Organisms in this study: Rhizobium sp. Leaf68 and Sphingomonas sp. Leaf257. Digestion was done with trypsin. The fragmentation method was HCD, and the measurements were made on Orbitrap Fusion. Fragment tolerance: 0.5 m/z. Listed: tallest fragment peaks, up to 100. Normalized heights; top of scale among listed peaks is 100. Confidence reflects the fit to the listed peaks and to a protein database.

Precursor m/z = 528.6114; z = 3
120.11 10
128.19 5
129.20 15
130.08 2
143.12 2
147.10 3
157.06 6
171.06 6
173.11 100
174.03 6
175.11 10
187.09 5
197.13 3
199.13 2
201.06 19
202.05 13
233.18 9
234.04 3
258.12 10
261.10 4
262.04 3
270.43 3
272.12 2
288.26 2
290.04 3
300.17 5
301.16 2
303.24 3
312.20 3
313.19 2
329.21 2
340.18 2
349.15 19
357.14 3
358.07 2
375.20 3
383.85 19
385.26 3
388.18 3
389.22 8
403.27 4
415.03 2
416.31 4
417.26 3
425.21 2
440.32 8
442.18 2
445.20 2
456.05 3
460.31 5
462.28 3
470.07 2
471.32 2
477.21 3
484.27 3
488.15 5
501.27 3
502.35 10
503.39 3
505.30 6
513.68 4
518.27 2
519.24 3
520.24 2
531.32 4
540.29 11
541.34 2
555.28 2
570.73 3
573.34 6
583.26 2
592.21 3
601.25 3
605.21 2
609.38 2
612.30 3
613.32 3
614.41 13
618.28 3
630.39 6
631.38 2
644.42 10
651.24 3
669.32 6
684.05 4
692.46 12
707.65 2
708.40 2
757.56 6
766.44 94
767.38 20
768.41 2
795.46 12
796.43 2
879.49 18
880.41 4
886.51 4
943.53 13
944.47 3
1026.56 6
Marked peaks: [(120.11, "immonium F"), (157.06, "y1-H2O"), (173.11, "a2"), (175.11, "y1"), (201.06, "b2"), (258.12, "b3"), (272.12, "y2-H2O"), (357.14, "b4"), (383.85, "y6²⁺"), (385.26, "y3-H2O"), (403.27, "y3"), (440.32, "y7²⁺"), (540.29, "y4"), (614.41, "y10²⁺"), (669.32, "y5"), (692.46, "y12²⁺"), (766.44, "y6"), (767.38, "y6+i"), (879.49, "y7"), (880.41, "y7+i")]
Top hit: SIGVSNFLPEHLDR
Probability correct: 0.99
Competing matches: none
Calculated mass: 1582.8104 Da; Error: +1.3 ppm; Explained intensity: 53%; Cleavages seen: 9 of 13